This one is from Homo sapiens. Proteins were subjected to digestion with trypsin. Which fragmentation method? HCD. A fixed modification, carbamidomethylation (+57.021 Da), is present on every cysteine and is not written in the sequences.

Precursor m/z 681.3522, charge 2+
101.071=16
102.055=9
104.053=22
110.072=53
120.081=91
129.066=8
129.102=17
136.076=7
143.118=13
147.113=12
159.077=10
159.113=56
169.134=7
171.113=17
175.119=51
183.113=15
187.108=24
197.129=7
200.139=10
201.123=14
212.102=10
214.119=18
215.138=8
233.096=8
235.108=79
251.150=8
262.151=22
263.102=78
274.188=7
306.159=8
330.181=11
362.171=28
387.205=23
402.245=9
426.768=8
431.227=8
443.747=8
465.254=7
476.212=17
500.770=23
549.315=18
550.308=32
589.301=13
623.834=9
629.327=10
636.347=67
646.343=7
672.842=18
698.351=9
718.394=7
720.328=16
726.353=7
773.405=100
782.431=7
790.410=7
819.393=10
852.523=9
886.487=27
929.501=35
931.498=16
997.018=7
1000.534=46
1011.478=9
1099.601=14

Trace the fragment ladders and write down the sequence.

Taking the precursor at m/z 681.3522 with its charge of 2+, we get a neutral mass of 1360.690 Da.

The y ladder begins at 19.018 (water plus a proton) and is read from the C-terminus:
y1 175.119: +156.101 = R
y2 274.188: +99.069 = V
y3 402.245: +128.057 = Q
y4 549.315: +147.070 = F
y5 636.347: +87.032 = S
y6 773.405: +137.058 = H
y7 886.487: +113.082 = L/I
y8 1000.534: +114.047 = N
y9 1099.601: +99.067 = V
Gap between the last y ion and the whole peptide (MH+): 262.10 = possibly D + F, or M + M (order not shown)

b series | from N-terminus | start H+ (1.007):
b2 263.102: +262.095 = possibly D + F, or M + M (order not shown)
b3 362.171: +99.069 = V
b4 476.212: +114.041 = N
b5 589.301: +113.089 = L/I
b6 726.353: +137.052 = H

That gives [gap 262.095]VNLHSFQVR; these steps do not settle the rest. Read L as L or I.

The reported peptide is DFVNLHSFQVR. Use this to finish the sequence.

DF accounts for the 262.095 gap (calc. 262.095).
Peptide mass: 1360.689 Da (calculated).

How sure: 99%
Peaks accounted for: [(773.405, "y6"), (120.081, "imm F"), (235.108, "a2"), (263.102, "b2"), (636.347, "y5"), (110.072, "imm H"), (175.119, "y1"), (1000.534, "y8"), (550.308, "y9^2"), (362.171, "b3"), (886.487, "y7"), (387.205, "y6^2"), (500.770, "y8^2"), (672.842, "precursor-NH3^2"), (549.315, "y4"), (214.119, "VN internal"), (476.212, "b4"), (101.071, "imm Q"), (1099.601, "y9"), (589.301, "b5"), (623.834, "y10^2"), (402.245, "y3"), (251.150, "LH internal"), (443.747, "y7^2"), (726.353, "b6"), (274.188, "y2")]